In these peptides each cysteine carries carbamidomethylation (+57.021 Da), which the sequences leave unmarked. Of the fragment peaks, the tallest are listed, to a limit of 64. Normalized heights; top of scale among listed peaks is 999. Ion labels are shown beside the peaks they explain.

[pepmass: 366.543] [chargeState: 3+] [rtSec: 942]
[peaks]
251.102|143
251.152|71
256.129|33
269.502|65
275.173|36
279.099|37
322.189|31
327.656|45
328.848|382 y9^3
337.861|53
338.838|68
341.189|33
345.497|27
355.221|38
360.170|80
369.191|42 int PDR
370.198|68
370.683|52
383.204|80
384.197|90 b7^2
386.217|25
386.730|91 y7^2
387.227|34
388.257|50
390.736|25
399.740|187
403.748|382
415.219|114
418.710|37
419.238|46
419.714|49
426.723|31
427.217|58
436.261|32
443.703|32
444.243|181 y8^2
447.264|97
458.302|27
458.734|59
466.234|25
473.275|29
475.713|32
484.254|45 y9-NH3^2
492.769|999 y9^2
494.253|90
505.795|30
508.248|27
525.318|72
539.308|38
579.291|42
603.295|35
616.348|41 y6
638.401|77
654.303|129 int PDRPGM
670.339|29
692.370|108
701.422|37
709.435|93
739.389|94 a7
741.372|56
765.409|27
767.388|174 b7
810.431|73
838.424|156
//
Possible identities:
#1 LPDRPGMLAK - very strong, 98%
PTMs: none
Molecular formula: C48H84N14O13S
Bonds covered: 5 of 9
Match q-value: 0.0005
Protein match: Threonine dehydratase (ilvA, Q1D012)
Position in protein: 336-345
Species: Myxococcus xanthus

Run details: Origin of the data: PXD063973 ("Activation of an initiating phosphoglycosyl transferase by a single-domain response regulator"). The sample comes from Myxococcus xanthus DK 1622. Sample details: strain: DK1622 background; material: cells. For digestion, trypsin was used. Acquired on Orbitrap Exploris 480 with HCD.